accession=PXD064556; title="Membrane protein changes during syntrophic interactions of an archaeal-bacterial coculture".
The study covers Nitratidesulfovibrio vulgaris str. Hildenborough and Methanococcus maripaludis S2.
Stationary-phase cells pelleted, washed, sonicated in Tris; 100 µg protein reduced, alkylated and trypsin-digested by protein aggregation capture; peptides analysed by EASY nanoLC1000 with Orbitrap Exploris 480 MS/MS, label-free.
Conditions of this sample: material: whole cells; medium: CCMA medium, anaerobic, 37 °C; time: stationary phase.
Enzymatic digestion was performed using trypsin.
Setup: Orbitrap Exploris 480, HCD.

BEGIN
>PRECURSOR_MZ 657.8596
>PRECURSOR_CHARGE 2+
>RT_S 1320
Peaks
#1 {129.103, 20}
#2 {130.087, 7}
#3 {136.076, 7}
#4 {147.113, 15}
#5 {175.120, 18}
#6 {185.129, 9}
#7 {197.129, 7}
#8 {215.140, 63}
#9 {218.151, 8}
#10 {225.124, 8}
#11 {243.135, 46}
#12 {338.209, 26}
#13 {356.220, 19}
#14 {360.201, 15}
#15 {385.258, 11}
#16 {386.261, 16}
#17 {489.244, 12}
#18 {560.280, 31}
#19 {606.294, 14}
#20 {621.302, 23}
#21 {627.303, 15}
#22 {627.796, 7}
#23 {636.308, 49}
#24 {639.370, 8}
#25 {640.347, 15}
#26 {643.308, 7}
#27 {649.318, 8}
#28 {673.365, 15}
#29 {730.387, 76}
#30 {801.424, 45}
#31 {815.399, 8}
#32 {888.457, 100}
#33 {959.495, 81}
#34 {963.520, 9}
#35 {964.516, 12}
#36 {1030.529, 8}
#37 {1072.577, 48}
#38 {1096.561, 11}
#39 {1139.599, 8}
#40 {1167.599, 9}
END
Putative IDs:
#1 EILASAGLAEGQR: secure, 99%
Precursor mass error: +8.1 ppm
Intensity explained: 67%
Bonds covered: 10 of 12
From protein: Heptosyltransferase family protein (DVU_0998, Q72DD1)
Residues: 173-185
Species: Nitratidesulfovibrio vulgaris
Matched peaks:
mz,ion
175.120,y1
185.129,internal LA
215.140,a2
225.124,b2-H2O
243.135,b2
338.209,b3-H2O
356.220,b3
360.201,y3
489.244,y4
560.280,y5
673.365,y6
730.387,y7
801.424,y8
888.457,y9
959.495,y10
1072.577,y11